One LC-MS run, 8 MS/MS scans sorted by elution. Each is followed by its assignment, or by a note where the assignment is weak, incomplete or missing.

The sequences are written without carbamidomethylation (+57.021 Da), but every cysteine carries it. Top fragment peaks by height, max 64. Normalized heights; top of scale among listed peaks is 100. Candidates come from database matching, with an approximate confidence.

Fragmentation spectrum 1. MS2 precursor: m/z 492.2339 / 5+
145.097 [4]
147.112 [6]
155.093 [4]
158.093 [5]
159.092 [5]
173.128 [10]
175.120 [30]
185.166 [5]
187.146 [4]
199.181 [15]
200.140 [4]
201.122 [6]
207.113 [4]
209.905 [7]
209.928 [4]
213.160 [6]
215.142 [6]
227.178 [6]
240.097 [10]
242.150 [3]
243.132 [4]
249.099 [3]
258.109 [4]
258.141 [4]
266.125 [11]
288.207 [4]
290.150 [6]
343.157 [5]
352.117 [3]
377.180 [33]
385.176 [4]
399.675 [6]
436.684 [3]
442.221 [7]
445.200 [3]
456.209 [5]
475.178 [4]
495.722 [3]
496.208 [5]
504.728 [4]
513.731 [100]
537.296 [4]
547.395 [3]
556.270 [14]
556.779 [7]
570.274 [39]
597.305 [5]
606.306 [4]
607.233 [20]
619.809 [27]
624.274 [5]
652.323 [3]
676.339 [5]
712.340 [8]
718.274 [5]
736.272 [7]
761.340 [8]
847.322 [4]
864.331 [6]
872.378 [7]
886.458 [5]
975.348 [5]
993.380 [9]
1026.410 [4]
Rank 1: HQHGSHGGLDIVIIEQEDDSDR
Certainty: very high, 99%
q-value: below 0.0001
Precursor neutral mass: 2456.133 Da
Assigned peaks: 158.093 = y1-17; 175.120 = y1; 185.166 = int IV-28; 199.181 = int II-28; 213.160 = int IV; 227.178 = int II; 240.097 = int EQ-18; 249.099 = b2-17; 258.109 = int EQ; 266.125 = b2; 290.150 = y2; 377.180 = y3; 385.176 = b3-18; 399.675 = b8^2+; 456.209 = b9^2+; 475.178 = y4-17; 504.728 = b10-18^2+; 513.731 = b10^2+; 570.274 = b11^2+; 607.233 = y5; 619.809 = b12^2+; 676.339 = b13^2+; 718.274 = y6-18; 736.272 = y6; 847.322 = y7-17; 864.331 = y7; 993.380 = y8

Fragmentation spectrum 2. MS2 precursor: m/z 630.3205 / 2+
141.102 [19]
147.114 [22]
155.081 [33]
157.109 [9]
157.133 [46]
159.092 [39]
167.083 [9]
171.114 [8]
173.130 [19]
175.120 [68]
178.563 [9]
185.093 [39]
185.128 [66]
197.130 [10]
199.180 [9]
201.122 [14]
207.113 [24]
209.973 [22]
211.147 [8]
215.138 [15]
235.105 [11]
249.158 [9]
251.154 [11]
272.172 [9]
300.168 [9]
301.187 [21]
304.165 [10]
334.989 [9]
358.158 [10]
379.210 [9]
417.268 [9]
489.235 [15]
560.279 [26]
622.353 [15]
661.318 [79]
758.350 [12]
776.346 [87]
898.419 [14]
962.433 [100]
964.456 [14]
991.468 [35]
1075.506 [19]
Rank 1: LAIWDTAGQER
Certainty: very high, 99%
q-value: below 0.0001
Precursor neutral mass: 1258.626 Da
Assigned peaks: 157.109 = y1-18; 157.133 = a2; 159.092 = immonium W; 175.120 = y1; 185.128 = b2; 300.168 = int IW; 304.165 = y2; 489.235 = y4; 560.279 = y5; 661.318 = y6; 758.350 = y7-18; 776.346 = y7; 962.433 = y8; 1075.506 = y9

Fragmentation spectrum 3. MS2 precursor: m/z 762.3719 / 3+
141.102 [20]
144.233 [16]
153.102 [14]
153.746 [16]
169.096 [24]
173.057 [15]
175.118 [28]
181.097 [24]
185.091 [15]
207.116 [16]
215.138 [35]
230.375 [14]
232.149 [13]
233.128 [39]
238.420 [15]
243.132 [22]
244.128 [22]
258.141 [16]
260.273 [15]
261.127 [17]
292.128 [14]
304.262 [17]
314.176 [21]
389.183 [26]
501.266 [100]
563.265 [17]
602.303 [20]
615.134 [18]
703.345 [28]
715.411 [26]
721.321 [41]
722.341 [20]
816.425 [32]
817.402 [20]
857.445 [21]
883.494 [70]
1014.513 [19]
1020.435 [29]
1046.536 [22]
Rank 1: ELATTSTM[Oxidation]PYQYPALTPEQK
Certainty: high, 90%
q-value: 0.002
Precursor neutral mass: 2284.094 Da
Assigned peaks: 215.138 = a2; 243.132 = b2; 258.141 = y2-17; 314.176 = b3; 389.183 = int PYQ; 501.266 = y4; 602.303 = y5; 715.411 = y6; 883.494 = y8; 1046.536 = y9

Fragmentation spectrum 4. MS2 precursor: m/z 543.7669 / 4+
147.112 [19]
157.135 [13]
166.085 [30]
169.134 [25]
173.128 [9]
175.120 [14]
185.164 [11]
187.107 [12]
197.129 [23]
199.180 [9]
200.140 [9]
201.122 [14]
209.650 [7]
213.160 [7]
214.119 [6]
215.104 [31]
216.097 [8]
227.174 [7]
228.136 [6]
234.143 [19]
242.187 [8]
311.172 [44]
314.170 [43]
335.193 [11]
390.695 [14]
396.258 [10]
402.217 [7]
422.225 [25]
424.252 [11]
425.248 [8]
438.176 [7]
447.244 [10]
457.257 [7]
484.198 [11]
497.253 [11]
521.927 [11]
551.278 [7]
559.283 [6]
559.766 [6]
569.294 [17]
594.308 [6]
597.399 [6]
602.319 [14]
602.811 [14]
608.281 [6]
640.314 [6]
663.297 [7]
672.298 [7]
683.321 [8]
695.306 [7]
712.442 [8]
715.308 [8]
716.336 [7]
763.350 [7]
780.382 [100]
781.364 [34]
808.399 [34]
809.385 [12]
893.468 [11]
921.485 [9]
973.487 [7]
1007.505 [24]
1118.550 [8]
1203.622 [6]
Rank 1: LKGEMM[Oxidation]DLQHGSLFFSTSK
Certainty: moderate, 75%
Could also be: LKGEM[Oxidation]MDLQHGSLFFSTSK [very low, 15%]
Precursor neutral mass: 2171.038 Da
Assigned peaks (top candidate): 147.112 = y1; 234.143 = y2; 242.187 = b2; 335.193 = y3; 422.225 = y4; 551.278 = y5-18; 559.283 = b5; 569.294 = y5; 663.297 = b12-18^2+; 672.298 = b12^2+; 973.487 = y9

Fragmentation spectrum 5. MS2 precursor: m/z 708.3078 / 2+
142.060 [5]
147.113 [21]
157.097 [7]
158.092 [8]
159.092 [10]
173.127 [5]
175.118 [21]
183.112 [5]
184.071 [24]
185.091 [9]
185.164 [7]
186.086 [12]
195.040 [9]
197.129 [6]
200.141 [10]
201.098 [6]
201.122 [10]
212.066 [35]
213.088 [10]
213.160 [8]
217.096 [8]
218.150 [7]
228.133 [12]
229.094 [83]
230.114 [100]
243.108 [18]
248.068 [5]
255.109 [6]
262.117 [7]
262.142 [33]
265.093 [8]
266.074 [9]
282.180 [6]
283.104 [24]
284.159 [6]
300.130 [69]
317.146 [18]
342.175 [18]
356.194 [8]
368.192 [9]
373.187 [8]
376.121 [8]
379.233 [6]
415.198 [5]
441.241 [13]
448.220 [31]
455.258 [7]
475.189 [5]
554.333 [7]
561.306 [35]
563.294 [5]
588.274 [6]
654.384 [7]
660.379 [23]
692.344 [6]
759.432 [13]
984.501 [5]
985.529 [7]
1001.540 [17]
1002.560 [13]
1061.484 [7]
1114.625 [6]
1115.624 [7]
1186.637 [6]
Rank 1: FNADEFEDMVAK
Certainty: high, 90%
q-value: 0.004
Precursor neutral mass: 1414.601 Da
Assigned peaks: 147.113 = y1; 200.141 = y2-18; 201.122 = y2-17; 218.150 = y2; 262.117 = b2; 563.294 = y5
Probably co-isolated: NNALNQVVLWDK/2 at m/z 707.38, with 229.094 = b2; 262.142 = y2; 300.130 = b3; 448.220 = y3; 561.306 = y4; 1001.540 = y8; 1114.625 = y9

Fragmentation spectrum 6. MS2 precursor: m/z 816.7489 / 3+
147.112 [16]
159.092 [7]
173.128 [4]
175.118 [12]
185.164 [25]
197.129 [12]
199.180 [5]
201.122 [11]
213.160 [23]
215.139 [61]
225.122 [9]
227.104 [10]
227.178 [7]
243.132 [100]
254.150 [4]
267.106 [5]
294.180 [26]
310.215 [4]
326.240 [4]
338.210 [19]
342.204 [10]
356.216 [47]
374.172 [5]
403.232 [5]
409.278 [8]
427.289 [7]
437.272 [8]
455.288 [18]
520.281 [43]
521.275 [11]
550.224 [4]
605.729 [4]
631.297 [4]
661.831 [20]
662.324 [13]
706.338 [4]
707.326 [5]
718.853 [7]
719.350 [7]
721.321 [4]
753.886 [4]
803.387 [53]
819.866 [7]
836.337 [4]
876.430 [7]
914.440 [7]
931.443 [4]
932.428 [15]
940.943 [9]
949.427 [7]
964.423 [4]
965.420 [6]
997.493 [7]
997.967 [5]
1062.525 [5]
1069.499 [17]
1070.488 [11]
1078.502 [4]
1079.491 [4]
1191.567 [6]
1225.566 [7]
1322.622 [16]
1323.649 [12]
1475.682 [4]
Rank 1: ELLVIELSDNPGVHEPGEPEFK
Certainty: very high, 99%
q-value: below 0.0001
Precursor neutral mass: 2447.225 Da
Assigned peaks: 147.112 = y1; 173.128 = int LS-28; 185.164 = int LV-28; 201.122 = int LS; 213.160 = int LV; 215.139 = a2; 225.122 = b2-18; 227.104 = int EP; 243.132 = b2; 254.150 = int PGV; 267.106 = int HE; 294.180 = y2; 326.240 = int LLV; 338.210 = b3-18; 342.204 = int VIE; 356.216 = b3; 374.172 = int PEF; 427.289 = a4; 437.272 = b4-18; 455.288 = b4; 520.281 = y4; 631.297 = y5-18; 661.831 = y12^2+; 706.338 = y6; 718.853 = y13^2+; 719.350 = y13^2+ M+1; 803.387 = y7; 819.866 = y15^2+; 876.430 = y16^2+; 914.440 = y8-18; 932.428 = y8; 940.943 = y17^2+; 997.493 = y18^2+; 1069.499 = y9; 1225.566 = y11; 1322.622 = y12

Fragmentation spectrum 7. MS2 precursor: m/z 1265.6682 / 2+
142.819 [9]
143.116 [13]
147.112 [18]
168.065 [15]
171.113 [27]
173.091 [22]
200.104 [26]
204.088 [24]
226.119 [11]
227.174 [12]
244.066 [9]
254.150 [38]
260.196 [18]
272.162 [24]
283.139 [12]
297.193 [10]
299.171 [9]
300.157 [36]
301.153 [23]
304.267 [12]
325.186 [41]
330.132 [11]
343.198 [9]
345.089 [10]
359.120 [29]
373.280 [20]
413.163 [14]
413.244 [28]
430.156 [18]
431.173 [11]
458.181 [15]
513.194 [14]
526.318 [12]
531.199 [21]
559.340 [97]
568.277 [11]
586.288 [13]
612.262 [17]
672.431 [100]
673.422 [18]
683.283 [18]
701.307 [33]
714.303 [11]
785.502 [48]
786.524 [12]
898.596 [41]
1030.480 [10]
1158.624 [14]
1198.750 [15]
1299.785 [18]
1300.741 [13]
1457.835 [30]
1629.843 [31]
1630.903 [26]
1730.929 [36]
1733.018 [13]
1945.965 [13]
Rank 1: VATAQDDVTGDGTTSNVLIIGELLK
Certainty: very high, 99%
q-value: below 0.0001
Precursor neutral mass: 2529.322 Da
Assigned peaks: 143.116 = a2; 147.112 = y1; 171.113 = b2; 173.091 = int AT; 200.104 = int AQ; 227.174 = int LI; 254.150 = b3-18; 260.196 = y2; 272.162 = b3; 283.139 = int TAQ-18; 300.157 = int IGE; 301.153 = int TAQ; 325.186 = b4-18; 343.198 = b4; 359.120 = int QDD; 373.280 = y3; 430.156 = int AQDD; 431.173 = int DDVT; 559.340 = y5; 568.277 = b6-18; 586.288 = b6; 672.431 = y6; 701.307 = b7; 785.502 = y7; 898.596 = y8; 1198.750 = y11; 1299.785 = y12; 1457.835 = y14; 1730.929 = y17

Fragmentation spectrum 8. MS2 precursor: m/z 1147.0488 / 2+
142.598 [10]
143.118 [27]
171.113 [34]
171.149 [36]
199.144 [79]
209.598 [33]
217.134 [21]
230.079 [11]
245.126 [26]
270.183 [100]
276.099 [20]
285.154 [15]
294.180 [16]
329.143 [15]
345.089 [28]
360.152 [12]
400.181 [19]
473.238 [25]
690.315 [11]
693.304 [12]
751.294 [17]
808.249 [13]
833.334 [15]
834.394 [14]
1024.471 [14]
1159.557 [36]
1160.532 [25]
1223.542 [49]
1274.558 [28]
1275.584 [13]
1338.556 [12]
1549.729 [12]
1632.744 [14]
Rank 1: VVAVNDPFIDPEYM[Oxidation]VYMFK
Certainty: low, 50%
Could also be: VVAVNDPFIDPEYMVYM[Oxidation]FK [low, 40%]
Precursor neutral mass: 2292.083 Da
Assigned peaks (top candidate): 171.149 = a2; 199.144 = b2; 270.183 = b3; 285.154 = int AVN; 294.180 = y2; 329.143 = int VND; 360.152 = int DPF; 400.181 = int AVND; 473.238 = int DPFI; 834.394 = y6; 1223.542 = y9; 1338.556 = y10

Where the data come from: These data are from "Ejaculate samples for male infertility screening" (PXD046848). The sample is from Homo sapiens. The study compares the proteome of whole ejaculate with the proteomes of seminal plasma and spermatozoa separated from the same ejaculate. The aim is to judge whether ejaculate can serve as a simple specimen for protein markers of male fertility. Semen came from three healthy normozoospermic fertile donors; each fraction was measured by label-free shotgun proteomics with technical replicate injections. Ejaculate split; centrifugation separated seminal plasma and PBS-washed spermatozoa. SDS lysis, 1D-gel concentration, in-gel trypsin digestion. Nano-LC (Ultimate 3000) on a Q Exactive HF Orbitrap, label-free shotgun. Sample conditions: material: spermatozoa; clinical group: healthy normozoospermic fertile. Peptides were generated by digestion with trypsin. Instrument = Q Exactive HF.